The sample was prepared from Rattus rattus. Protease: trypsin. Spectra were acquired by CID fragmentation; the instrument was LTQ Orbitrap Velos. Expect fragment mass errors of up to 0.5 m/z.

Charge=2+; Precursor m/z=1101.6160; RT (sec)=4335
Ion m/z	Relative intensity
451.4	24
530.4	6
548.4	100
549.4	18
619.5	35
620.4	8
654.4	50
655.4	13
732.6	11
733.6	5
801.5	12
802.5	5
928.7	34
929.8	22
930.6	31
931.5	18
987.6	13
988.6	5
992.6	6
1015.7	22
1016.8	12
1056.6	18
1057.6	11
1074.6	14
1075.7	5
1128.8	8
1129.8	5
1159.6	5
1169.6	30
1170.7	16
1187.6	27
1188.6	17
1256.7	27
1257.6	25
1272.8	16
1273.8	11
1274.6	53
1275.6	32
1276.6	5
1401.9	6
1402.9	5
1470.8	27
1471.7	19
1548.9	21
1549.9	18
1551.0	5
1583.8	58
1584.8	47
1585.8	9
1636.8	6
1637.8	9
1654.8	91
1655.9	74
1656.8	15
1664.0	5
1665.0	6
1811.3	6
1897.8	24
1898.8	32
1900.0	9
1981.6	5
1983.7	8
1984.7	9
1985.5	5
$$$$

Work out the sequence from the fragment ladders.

Neutral precursor mass: 2201.217 Da, from m/z 1101.6160 at charge 2+.

From the C-terminus, the y series, with water plus one proton (19.018) as its origin:
y1 451.4: +432.4 = K(+304.21)
y2 548.4: +97.0 = P
y3 619.5: +71.1 = A
y4 732.6: +113.1 = L/I
y6 928.7: +196.1 = maybe P + V; order not shown
y7 1015.7: +87.0 = S
y8 1128.8: +113.1 = L/I
y10 1272.8: +144.0 = maybe G + S; order not shown
y11 1401.9: +129.1 = E
y12 1548.9: +147.0 = F
y13 1664.0: +115.1 = D
Delta mass, final y ion to intact peptide (MH+): 538.2 = maybe A + Y, or F + S, or H + P, or M(+15.99) + S, after taking off the terminal +304.21; order not shown

b ions: N-terminus first, starting mass one proton (1.007):
b? 654.4: +653.4 = maybe W + Y, after taking off the terminal +304.21; order not shown
b? 801.5: +147.1 = F
b? 930.6: +129.1 = E
b? 987.6: +57.0 = G
b? 1074.6: +87.0 = S
b? 1187.6: +113.0 = L/I
b? 1274.6: +87.0 = S
b? 1470.8: +196.2 = maybe P + V; order not shown
b? 1583.8: +113.0 = L/I
b? 1654.8: +71.0 = A
Difference between MH+ less water and the last b ion: 529.4 = maybe K(+304.21) + P; order not shown

Sequence with mass gaps: <538.2>DFEGSLS<196.2>LAPK[+304.2054]. Read L as L or I.

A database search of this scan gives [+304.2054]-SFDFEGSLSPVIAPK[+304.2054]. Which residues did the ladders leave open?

538.2 Da is [+304.2054]-SF, whose residues add up to 538.306.
196.2 Da is PV, whose residues add up to 196.121.
Calculated mass 2201.219 Da; observed 2201.217 Da.

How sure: 0.99
Marked peaks: y1 +K[+304.2054] 451.4 | y2 +P 548.4 | y3 +A 619.5 | y4 +I 732.6 | y6 +PV 928.7 | y7 +S 1015.7 | y8 +L 1128.8 | y10 +GS 1272.8 | y11 +E 1401.9 | y12 +F 1548.9 | y13 +D 1664.0 | b3 +[+304.2054]-SFD 654.4 | b4 +F 801.5 | b5 +E 930.6 | b6 +G 987.6 | b7 +S 1074.6 | b8 +L 1187.6 | b9 +S 1274.6 | b11 +PV 1470.8 | b12 +I 1583.8 | b13 +A 1654.8 | y2-H2O 530.4 | b7-H2O 1056.6 | b8-H2O 1169.6 | b9-H2O 1256.7 | b13-H2O 1636.8 | a8 1159.6 | y2 iso1 549.4 | y3 iso1 620.4 | b3 iso1 655.4 | y4 iso1 733.6 | b4 iso1 802.5 | y6 iso1 929.8 | b5 iso1 931.5 | b6 iso1 988.6 | y7 iso1 1016.8 | b7-H2O iso1 1057.6 | b7 iso1 1075.7 | y8 iso1 1129.8 | b8-H2O iso1 1170.7 | b8 iso1 1188.6 | b9-H2O iso1 1257.6 | y10 iso1 1273.8 | b9 iso1 1275.6 | y11 iso1 1402.9 | b11 iso1 1471.7 | y12 iso1 1549.9 | b12 iso1 1584.8 | b13 iso1 1655.9 | y13 iso1 1665.0